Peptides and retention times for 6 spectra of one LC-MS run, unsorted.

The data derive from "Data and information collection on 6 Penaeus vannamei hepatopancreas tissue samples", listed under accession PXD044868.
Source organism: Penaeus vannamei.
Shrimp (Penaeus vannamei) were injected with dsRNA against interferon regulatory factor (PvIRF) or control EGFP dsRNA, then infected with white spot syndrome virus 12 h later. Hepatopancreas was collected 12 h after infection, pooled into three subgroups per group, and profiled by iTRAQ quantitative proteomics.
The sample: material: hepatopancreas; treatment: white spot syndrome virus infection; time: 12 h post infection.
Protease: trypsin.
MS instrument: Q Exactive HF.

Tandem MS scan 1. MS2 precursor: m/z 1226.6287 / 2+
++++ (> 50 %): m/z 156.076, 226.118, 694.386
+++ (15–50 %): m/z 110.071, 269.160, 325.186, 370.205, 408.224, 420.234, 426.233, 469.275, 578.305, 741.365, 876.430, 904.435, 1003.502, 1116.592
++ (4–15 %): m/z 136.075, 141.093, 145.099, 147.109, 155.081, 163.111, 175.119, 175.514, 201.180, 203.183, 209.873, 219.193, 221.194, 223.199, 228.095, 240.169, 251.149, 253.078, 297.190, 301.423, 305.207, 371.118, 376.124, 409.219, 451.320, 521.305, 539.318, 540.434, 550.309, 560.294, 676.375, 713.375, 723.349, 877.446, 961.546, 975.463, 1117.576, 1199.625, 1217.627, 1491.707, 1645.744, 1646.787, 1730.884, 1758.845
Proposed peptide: [iTRAQ8plex]-DGTYYVLTC[Carbamidomethyl]GGPGIPQVTLH
Confidence in the match: very strong, 99%
Runners-up: none
Peak annotations: y1 +H = 156.076 | y2 +L = 269.160 | y3 +T = 370.205 | y4 +V = 469.275 | y6 +PQ = 694.386 | y9 +PGI = 961.546 | b1 +[iTRAQ8plex]-D = 420.234 | b3 +GT = 578.305 | b4 +Y = 741.365 | b5 +Y = 904.435 | b6 +V = 1003.502 | b7 +L = 1116.592 | b8 +T = 1217.627 | b11 +C[Carbamidomethyl]GG = 1491.707 | b14 +PGI = 1758.845 | y2-H2O = 251.149 | y6-H2O = 676.375 | b3-H2O = 560.294 | b4-H2O = 723.349 | b8-H2O = 1199.625 | a3 = 550.309 | a4 = 713.375 | internal GP = 155.081 | internal PQ = 226.118 | internal PQV = 325.186 | internal TC[Carbamidomethyl]GG = 376.124 | internal PQVT = 426.233 | internal PQVTL = 539.318 | imm. H = 110.071 | imm. Y = 136.075
Retention time: 50.4 min

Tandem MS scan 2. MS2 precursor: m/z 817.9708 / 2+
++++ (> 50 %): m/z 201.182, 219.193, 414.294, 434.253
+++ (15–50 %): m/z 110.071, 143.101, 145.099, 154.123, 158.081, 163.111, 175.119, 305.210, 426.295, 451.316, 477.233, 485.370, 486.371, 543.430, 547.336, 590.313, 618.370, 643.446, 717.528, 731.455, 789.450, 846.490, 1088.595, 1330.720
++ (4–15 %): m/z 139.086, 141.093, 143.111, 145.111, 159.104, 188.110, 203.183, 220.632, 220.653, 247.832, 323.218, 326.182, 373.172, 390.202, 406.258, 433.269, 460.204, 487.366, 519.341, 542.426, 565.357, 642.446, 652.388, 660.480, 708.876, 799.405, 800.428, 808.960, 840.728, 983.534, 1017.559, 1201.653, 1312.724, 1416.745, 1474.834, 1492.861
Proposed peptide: [iTRAQ8plex]-EIALDHSNK[iTRAQ8plex]
Confidence in the match: very strong, 99%
Runners-up: none
Peak annotations: y1 +K[iTRAQ8plex] = 451.316 | y2 +N = 565.357 | y3 +S = 652.388 | y4 +H = 789.450 | y6 +LD = 1017.559 | y7 +A = 1088.595 | b1 +[iTRAQ8plex]-E = 434.253 | b2 +I = 547.336 | b3 +A = 618.370 | b4 +L = 731.455 | b5 +D = 846.490 | b6 +H = 983.534 | a1 = 406.258 | a2 = 519.341 | p-H2O++ = 808.960 | imm. H = 110.071 | intact tag = 305.210
Retention time: 24.9 min

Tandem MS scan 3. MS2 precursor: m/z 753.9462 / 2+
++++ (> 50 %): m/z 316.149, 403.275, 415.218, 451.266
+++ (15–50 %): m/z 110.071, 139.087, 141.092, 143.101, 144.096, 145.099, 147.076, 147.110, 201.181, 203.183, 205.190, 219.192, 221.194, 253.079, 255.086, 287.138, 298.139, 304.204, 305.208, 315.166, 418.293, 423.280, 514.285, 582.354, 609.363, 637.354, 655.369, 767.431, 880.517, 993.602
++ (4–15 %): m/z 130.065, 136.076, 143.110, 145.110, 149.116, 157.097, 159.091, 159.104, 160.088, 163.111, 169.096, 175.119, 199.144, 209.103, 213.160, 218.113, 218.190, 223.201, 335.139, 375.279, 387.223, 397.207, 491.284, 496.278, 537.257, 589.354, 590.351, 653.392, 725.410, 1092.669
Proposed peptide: DSIVVIINAMK[iTRAQ8plex]
Confidence in the match: very strong, 99%
Runners-up: none
Peak annotations: y2 +MK[iTRAQ8plex] = 582.354 | y3 +A = 653.392 | y4 +N = 767.431 | y5 +I = 880.517 | y6 +I = 993.602 | y7 +V = 1092.669 | b3 +DSI = 316.149 | b4 +V = 415.218 | b5 +V = 514.285 | b3-H2O = 298.139 | b4-H2O = 397.207 | b5-H2O = 496.278 | b6-H2O = 609.363 | a4 = 387.223
Retention time: 53.0 min

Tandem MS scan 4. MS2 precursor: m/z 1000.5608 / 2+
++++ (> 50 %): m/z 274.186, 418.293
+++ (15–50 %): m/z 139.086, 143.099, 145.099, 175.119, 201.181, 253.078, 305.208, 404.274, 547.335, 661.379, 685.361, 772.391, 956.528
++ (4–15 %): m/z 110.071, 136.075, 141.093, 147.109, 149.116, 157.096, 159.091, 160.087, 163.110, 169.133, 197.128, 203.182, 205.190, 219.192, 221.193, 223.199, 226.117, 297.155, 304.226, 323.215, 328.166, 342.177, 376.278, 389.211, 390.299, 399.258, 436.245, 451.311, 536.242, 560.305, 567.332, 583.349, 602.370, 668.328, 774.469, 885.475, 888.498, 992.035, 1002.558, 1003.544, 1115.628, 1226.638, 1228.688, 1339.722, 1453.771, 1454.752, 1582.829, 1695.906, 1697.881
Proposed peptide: [iTRAQ8plex]-IENLNNILSPQADVR
Confidence in the match: very strong, 99%
Runners-up: none
Peak annotations: y1 +R = 175.119 | y2 +V = 274.186 | y3 +D = 389.211 | y6 +PQA = 685.361 | y7 +S = 772.391 | y8 +L = 885.475 | y11 +NNI = 1226.638 | y12 +L = 1339.722 | y13 +N = 1453.771 | y14 +E = 1582.829 | b1 +[iTRAQ8plex]-I = 418.293 | b2 +E = 547.335 | b3 +N = 661.379 | b4 +L = 774.469 | b5 +N = 888.498 | b6 +N = 1002.558 | b7 +I = 1115.628 | y6-NH3 = 668.328 | a1 = 390.299 | p-NH3++ = 992.035 | internal PQ = 226.117 | internal PQA = 297.155 | internal NLN = 342.177
Retention time: 50.1 min

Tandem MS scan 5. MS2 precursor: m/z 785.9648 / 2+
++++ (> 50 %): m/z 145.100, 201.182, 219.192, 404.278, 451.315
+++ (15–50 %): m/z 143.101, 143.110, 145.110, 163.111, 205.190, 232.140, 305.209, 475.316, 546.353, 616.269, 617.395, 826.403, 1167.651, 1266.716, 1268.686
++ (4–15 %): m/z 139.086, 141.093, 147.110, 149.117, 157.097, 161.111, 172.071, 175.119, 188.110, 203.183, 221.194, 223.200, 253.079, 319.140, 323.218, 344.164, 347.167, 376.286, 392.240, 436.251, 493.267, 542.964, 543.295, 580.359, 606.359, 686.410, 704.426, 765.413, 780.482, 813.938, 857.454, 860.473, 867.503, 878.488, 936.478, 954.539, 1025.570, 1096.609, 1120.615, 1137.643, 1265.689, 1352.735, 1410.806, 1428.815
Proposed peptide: [iTRAQ8plex]-VAAASSSLEK[iTRAQ8plex]
Confidence in the match: very strong, 99%
Runners-up: none
Peak annotations: y1 +K[iTRAQ8plex] = 451.315 | y2 +E = 580.359 | y4 +SL = 780.482 | y5 +S = 867.503 | y6 +S = 954.539 | y7 +A = 1025.570 | y8 +A = 1096.609 | y9 +A = 1167.651 | b1 +[iTRAQ8plex]-V = 404.278 | b2 +A = 475.316 | b3 +A = 546.353 | b4 +A = 617.395 | b5 +S = 704.426 | b7 +SS = 878.488 | b9 +LE = 1120.615 | b5-H2O = 686.410 | b7-H2O = 860.473 | a1 = 376.286 | intact tag = 305.209
Retention time: 29.9 min

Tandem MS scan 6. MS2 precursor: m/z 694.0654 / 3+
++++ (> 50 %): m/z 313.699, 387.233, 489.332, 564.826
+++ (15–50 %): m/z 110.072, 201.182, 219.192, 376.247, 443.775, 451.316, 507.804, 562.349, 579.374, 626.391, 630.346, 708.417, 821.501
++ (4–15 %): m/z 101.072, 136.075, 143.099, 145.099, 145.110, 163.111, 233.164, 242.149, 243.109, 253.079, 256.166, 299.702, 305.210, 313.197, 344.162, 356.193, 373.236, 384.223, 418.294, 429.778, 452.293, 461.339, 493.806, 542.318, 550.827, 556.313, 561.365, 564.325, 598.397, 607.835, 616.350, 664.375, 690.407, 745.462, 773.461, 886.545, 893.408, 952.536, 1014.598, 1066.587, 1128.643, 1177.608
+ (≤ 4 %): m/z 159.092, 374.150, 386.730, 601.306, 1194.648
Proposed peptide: [iTRAQ8plex]-ALHFLQNMLEQK[iTRAQ8plex]
Confidence in the match: very strong, 99%
Runners-up: none
Peak annotations: y1 +K[iTRAQ8plex] = 451.316 | y2 +Q = 579.374 | y3 +E = 708.417 | y4 +L = 821.501 | y5 +M = 952.536 | y6 +N = 1066.587 | y7 +Q = 1194.648 | b1 +[iTRAQ8plex]-A = 376.247 | b2 +L = 489.332 | b3 +H = 626.391 | b3++ = 313.699 | b4 +F = 773.461 | b4++ = 387.233 | b5 +L = 886.545 | b5++ = 443.775 | b6 +Q = 1014.598 | b6++ = 507.804 | b7 +N = 1128.643 | b7++ = 564.826 | b8++ +M = 630.346 | y2-H2O = 561.365 | y2-NH3 = 562.349 | y3-H2O = 690.407 | y7-NH3 = 1177.608 | b7-NH3++ = 556.313 | a2 = 461.339 | a3 = 598.397 | a4 = 745.462 | internal LQ = 242.149 | internal QN = 243.109 | internal LQN = 356.193 | internal QNM = 374.150 | imm. Q = 101.072 | imm. H = 110.072 | intact tag = 305.210
Retention time: 54.7 min